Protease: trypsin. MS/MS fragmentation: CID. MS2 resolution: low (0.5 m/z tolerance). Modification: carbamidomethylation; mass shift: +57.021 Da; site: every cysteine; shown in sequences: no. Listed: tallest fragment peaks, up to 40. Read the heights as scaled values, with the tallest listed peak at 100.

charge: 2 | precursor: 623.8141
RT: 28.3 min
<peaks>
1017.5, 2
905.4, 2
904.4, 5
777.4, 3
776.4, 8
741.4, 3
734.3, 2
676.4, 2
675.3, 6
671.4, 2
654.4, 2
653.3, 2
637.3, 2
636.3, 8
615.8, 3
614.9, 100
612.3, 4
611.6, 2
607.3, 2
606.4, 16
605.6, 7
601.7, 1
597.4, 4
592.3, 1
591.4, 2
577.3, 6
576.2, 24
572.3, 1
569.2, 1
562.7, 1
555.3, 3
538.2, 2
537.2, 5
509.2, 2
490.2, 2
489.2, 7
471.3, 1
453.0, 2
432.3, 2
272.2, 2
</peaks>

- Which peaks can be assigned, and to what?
  y2 +PR = 272.2, y3 +C = 432.3, y4 +G = 489.2, y5 +S = 576.2, y6 +V = 675.3, y7 +T = 776.4, y8 +Q = 904.4, y8++ = 453.0, b6 = 671.4, b5-NH3 = 555.3, b6-H2O = 653.3, b7-NH3 = 741.4, p-H2O++ = 614.9, y4 M+1 = 490.2, y5 M+1 = 577.3, y6 M+1 = 676.4, y7 M+1 = 777.4, y8 M+1 = 905.4

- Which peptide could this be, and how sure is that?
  {"QTIQTVSGCPR": "almost certain"}